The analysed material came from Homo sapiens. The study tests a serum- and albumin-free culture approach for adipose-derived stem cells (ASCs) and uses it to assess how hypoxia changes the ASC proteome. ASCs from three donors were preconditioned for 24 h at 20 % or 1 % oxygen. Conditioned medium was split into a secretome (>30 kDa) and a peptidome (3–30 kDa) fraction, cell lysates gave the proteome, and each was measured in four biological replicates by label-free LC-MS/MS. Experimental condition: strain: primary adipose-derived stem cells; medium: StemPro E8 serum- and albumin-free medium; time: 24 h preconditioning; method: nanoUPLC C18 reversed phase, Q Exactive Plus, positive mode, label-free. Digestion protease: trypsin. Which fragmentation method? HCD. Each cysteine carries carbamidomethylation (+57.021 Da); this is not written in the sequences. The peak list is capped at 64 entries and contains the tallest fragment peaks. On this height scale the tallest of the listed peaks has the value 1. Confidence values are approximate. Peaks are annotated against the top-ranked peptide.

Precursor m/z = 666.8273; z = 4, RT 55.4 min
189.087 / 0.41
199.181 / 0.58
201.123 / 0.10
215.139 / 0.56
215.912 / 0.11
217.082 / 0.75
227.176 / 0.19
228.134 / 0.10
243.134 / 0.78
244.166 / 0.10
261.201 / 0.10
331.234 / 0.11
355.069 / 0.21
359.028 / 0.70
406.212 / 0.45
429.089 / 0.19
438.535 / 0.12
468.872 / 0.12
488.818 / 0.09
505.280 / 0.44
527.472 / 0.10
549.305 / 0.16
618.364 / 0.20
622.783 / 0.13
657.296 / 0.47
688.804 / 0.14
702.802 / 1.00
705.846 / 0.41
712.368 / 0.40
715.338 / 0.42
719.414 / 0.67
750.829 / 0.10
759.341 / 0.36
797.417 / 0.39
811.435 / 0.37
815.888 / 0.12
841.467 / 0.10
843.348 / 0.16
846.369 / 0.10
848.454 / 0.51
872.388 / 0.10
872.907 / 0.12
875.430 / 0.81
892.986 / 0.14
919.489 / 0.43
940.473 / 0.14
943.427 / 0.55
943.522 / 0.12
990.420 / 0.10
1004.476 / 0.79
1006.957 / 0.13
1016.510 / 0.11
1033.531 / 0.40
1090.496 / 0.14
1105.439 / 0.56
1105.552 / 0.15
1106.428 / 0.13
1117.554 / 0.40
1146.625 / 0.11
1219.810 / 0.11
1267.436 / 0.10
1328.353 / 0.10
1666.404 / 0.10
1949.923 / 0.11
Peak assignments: y3 = 406.212, b12^3 = 468.872, y4 = 505.280, y5 = 618.364, b11^2 = 622.783, b12^2 = 702.802, y6 = 719.414, b13-NH3^2 = 750.829, b13^2 = 759.341, b14^2 = 815.888, y7 = 848.454, b15^2 = 872.907, y8 = 919.489, y9-NH3 = 1016.510, y9 = 1033.531, y10 = 1146.625
Proposed peptide: KDDSHPVHVDNCILNAETLVCVK with an M+1 precursor, probability 90%
Formula: C112H183N33O38S2
Calculated mass: 2662.2843 Da
Protein: Prolyl 3-hydroxylase 1 (P3H1, Q32P28)
Position in protein: 580-602
Precursor neutral mass: 2663.280 Da (M+1 peak)
Stretches of unproven order: K1-N11, C21-K23